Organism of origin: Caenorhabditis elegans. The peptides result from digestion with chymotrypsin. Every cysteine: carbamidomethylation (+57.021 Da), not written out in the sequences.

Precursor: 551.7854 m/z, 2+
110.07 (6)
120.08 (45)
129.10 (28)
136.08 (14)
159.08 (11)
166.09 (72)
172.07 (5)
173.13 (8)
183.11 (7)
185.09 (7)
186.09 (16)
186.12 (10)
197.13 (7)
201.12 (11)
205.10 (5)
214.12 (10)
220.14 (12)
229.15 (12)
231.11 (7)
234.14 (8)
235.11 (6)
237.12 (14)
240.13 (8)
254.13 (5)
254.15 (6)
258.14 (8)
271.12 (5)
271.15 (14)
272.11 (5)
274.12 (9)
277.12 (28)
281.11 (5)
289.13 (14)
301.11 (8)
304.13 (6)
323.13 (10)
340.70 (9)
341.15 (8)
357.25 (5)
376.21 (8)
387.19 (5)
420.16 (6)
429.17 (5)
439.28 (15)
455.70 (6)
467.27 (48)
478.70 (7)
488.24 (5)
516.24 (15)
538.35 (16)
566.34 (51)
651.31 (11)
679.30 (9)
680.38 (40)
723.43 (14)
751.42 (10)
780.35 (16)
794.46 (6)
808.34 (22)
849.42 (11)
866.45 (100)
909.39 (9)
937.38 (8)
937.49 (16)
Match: RNPVVNADAF, confident, 99%
Mods: none; Formula: C48H75N15O15; Mass error: -0.4 ppm; Intensity explained: 58%; Backbone bonds with an ion: 7 of 9; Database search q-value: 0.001
Peak assignments:
120.08  immonium F
166.09  y1
186.09  int. NA
186.12  int. VN-CO
197.13  int. PV
214.12  int. VN
237.12  y2
254.13  b2-NH3
271.15  b2
301.11  int. NAD
340.70  b6 2+
376.21  b7 2+
439.28  a4
467.27  b4
538.35  a5
566.34  b5
680.38  b6
723.43  a7
751.42  b7
849.42  b8-NH3
866.45  b8
937.49  b9